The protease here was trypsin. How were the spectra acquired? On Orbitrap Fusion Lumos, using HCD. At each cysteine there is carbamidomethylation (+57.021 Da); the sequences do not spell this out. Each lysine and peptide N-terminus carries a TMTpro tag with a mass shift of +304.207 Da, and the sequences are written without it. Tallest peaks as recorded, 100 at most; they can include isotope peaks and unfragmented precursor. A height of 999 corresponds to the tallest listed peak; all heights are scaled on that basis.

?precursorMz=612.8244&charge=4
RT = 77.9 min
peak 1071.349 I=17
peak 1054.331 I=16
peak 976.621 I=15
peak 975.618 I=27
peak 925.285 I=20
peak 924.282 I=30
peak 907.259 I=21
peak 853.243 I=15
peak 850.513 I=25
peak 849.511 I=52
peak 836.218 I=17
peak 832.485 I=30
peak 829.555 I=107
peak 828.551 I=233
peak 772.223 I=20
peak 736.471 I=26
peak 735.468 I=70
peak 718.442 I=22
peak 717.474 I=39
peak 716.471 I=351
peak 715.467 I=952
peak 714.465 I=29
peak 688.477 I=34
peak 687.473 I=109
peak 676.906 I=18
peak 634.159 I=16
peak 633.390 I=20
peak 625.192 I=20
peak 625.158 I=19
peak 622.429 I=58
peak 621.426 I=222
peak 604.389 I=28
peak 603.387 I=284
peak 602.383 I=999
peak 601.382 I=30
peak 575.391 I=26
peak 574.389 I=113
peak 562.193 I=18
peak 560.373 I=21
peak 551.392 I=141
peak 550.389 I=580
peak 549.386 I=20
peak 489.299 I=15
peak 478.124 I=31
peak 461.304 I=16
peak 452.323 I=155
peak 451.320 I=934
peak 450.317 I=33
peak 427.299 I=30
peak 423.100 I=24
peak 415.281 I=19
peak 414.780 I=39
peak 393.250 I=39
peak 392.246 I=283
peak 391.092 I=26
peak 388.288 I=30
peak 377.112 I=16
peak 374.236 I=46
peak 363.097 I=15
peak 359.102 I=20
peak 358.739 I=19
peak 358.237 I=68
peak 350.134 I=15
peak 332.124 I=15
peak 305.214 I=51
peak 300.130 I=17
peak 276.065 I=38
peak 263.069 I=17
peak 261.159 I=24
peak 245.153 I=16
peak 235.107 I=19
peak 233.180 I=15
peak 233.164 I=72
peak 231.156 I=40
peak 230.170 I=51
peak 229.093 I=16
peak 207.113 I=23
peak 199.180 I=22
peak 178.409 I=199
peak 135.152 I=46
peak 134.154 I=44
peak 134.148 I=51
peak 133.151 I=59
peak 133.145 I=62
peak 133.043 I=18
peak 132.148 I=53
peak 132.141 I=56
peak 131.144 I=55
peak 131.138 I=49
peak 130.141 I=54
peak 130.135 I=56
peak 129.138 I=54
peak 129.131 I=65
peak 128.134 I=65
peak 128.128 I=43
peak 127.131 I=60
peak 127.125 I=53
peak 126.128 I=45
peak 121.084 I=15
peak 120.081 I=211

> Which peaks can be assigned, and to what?
- 602.383: b3
- 715.467: b4
- 451.320: y1
- 550.389: y2
- 716.471: b4 isotope
- 603.387: b3 isotope
- 392.246: b1
- 828.551: b5
- 621.426: y3
- 120.081: imm. F
- 452.323: y1 isotope
- 551.392: y2 isotope
- 574.389: a3
- 687.473: a4
- 829.555: b5 isotope
- 233.164: int(IF-CO)
- 735.468: y4
- 129.131: reporter ion
- 128.134: reporter ion
- 133.145: reporter ion
- 127.131: reporter ion
- 133.151: reporter ion
- 622.429: y3 isotope
- 132.141: reporter ion
- 130.135: reporter ion
- 131.144: reporter ion
- 130.141: reporter ion
- 129.138: reporter ion
- 132.148: reporter ion
- 127.125: reporter ion
- 849.511: y5
- 134.148: reporter ion
- 305.214: intact tag
- 131.138: reporter ion
- 135.152: reporter ion
- 126.128: reporter ion
- 134.154: reporter ion
- 128.128: reporter ion
- 717.474: b4 2nd isotope
- 393.250: b1 isotope
- 276.065: int(DC)
- 688.477: a4 isotope
- 478.124: int(SDCD)
- 832.485: y5-NH3
- 604.389: b3 2nd isotope
- 975.618: b6
- 736.471: y4 isotope
- 391.092: int(DCD)
- 575.391: a3 isotope
- 850.513: y5 isotope
- 423.100: int(CDM[Oxidation])
- 261.159: int(IF)
- 207.113: int(FS-CO)
- 718.442: y4-NH3
- 235.107: int(FS)
- 133.043: imm. C(cam)
- 263.069: int(DM[Oxidation])
- 300.130: int(NNA)
- 461.304: a2
- 377.112: int(DM[Oxidation]N)
- 229.093: int(NN)
- 332.124: int(FSD-H2O)
- 121.084: imm. F isotope
- 350.134: int(FSD)
- 363.097: int(SDC)
- 976.621: b6 isotope
- 489.299: b2

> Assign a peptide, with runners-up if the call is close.
SPLIIFSDCDM[Oxidation]NNAVK [confident]

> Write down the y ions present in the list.
y1, y2, y3, y4 and y5.

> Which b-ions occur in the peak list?
b1, b2, b3, b4, b5 and b6.

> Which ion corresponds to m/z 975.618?
It is b6 at m/z 975.618: the first 6 residues (SPLIIF), charge 1+.

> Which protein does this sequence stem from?
4-trimethylaminobutyraldehyde dehydrogenase (ALDH9A1, P49189), residues 259 to 274.